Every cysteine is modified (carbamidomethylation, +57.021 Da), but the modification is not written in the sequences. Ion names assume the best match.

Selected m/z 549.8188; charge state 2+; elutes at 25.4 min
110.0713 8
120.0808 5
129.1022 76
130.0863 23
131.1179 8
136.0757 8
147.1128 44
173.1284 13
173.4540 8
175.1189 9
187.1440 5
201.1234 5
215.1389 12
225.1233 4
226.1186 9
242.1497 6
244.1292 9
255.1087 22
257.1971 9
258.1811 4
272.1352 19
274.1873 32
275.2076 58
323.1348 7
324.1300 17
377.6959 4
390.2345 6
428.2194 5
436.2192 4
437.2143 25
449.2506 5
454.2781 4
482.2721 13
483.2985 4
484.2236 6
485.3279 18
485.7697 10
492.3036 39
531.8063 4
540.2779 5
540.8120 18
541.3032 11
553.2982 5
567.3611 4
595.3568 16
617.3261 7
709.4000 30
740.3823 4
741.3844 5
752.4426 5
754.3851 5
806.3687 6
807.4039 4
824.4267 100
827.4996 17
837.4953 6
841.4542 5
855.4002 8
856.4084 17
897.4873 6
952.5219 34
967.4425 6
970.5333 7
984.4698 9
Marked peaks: 147.1128 y1 +K, 275.2076 y2 +K, 390.2345 y3 +D, 827.4996 y7, 492.3036 y8++ +R, 272.1352 b2 +DR, 482.2721 b4 +PI, 595.3568 b5 +L, 709.4000 b6 +N, 824.4267 b7 +D, 952.5219 b8 +K, 129.1022 y1-H2O, 130.0863 y1-NH3, 257.1971 y2-H2O, 258.1811 y2-NH3, 244.1292 y4-NH3++, 483.2985 y8-H2O++, 255.1087 b2-NH3, 807.4039 b7-NH3, 454.2781 a4, 567.3611 a5, 540.8120 p-H2O++, 541.3032 p-NH3++, 553.2982 internal-PILND
Possible sequences:
#1 DRPILNDKK [99%]
PTMs: none | Explained intensity: 63% | Cleavages seen: 7 of 8 | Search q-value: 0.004 | Protein match: Aldehyde oxidoreductase (SMUL_2101, A0AA86AMD8) | Protein positions: 265-273 | Protein's organism: Sulfurospirillum multivorans | Peptide ends: one end was not made by the enzyme | Order taken from the database: P3-I4

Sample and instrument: The study covers Sulfurospirillum multivorans and Sulfurospirillum cavolei NBRC 109482. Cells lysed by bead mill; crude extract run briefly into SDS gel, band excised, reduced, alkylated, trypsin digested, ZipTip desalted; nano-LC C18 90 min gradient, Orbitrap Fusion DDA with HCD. Recorded for this sample: material: cells; extract: crude extract, short SDS gel cleanup. Protein cleavage by trypsin. Mass spectrometer: Orbitrap Fusion. Fragmentation method: HCD.